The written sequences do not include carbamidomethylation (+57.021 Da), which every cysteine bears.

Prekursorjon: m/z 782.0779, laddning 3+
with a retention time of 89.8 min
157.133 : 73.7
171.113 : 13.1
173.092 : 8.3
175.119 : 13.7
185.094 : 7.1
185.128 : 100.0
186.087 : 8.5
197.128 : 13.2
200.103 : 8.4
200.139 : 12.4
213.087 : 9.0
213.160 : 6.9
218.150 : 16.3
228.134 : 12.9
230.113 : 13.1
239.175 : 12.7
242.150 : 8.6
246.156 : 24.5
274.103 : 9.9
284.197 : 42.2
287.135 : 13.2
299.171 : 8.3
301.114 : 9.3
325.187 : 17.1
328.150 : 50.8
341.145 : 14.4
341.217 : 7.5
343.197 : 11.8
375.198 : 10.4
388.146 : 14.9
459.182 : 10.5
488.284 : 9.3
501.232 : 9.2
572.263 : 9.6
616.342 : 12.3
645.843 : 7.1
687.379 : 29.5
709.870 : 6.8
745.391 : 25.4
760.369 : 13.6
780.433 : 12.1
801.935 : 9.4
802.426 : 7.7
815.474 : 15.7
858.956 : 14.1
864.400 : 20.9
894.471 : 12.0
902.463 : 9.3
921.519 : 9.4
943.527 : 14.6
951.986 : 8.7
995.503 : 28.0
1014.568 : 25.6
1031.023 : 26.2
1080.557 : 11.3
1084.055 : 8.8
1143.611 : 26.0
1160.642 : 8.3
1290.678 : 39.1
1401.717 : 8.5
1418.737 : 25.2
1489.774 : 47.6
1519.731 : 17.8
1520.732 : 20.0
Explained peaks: 175.119 [y1], 246.156 [y2], 375.198 [y3], 488.284 [y4], 616.342 [y5], 687.379 [y6], 815.474 [y7], 943.527 [y8], 1014.568 [y9], 1143.611 [y10], 1290.678 [y11], 645.843 [y11²⁺], 1418.737 [y12], 709.870 [y12²⁺], 1489.774 [y13], 745.391 [y13²⁺], 801.935 [y14²⁺], 858.956 [y15²⁺], 894.471 [y16²⁺], 951.986 [y17²⁺], 995.503 [y18²⁺], 1031.023 [y19²⁺], 1080.557 [y20²⁺], 185.128 [b2], 284.197 [b3], 157.133 [a2], 171.113 [VA internal], 186.087 [AN internal], 200.103 [AQ internal], 200.139 [KA internal], 213.160 [LV internal], 228.134 [NI internal], 242.150 [QL internal], 274.103 [ASD internal], 299.171 [ANI internal], 301.114 [DAN internal], 388.146 [SDAN internal]
Hits: {"ALVASDANIAQFEAQKAQLEAR": "near certain"}
Error: -2.7 ppm
Explained intensity: 68%
Bonds covered: 20 of 21
Protein match: Large ribosomal subunit protein bL9 (rplI, Q5LR48)
Protein positions: 36-57
Organism: Ruegeria pomeroyi
Neutral mass: 2343.212 Da

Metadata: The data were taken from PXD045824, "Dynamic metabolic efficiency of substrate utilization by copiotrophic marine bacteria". Organisms in this study: Alteromonas macleodii and Ruegeria pomeroyi DSS-3. The sample: strain: DSS-3; material: cells; medium: glucose + acetate. enzyme=trypsin. The spectra were recorded on Orbitrap Fusion.